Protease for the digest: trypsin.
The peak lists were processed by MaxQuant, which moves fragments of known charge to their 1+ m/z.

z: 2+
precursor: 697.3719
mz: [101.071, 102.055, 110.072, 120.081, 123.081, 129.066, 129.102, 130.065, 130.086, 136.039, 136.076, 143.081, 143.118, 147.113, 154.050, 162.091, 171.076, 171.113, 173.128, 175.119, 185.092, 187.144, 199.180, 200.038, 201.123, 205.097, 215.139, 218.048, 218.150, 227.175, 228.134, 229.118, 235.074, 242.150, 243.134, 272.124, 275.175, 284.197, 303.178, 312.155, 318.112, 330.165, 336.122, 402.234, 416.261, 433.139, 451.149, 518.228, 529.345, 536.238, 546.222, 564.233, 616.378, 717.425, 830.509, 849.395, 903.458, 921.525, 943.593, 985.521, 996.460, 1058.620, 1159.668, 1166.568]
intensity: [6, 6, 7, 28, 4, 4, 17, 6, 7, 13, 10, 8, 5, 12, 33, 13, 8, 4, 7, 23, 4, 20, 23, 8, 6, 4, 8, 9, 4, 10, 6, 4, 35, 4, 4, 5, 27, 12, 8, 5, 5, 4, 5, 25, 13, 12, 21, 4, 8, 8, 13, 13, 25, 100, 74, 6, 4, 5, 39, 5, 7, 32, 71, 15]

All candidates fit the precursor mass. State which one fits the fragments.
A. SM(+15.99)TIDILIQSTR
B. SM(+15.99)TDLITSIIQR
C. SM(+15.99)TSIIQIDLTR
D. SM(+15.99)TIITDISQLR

Result: B, SM(+15.99)TDLITSIIQR. Ion types: b and y; matched: 8 for A, 14 for B, 6 for C and 7 for D.

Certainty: confident
Marked peaks:
717.43 → y6
830.51 → y7
1159.67 → y10
943.59 → y8
235.07 → b2
1058.62 → y9
616.38 → y5
175.12 → y1
199.18 → internal LI-CO
451.15 → b4
187.14 → internal IT-CO
564.23 → b5
546.22 → b5-H2O
416.26 → y3
433.14 → b4-H2O
227.18 → internal LI
536.24 → a5
215.14 → internal IT
303.18 → y2
529.35 → y4
171.08 → b2-CH4SO
173.13 → internal SI-CO
201.12 → internal SI
101.07 → imm. Q
336.12 → b3
312.16 → internal TDL-H2O
318.11 → b3-H2O
272.12 → b3-CH4SO
242.15 → internal IQ
330.17 → internal TDL
229.12 → internal DL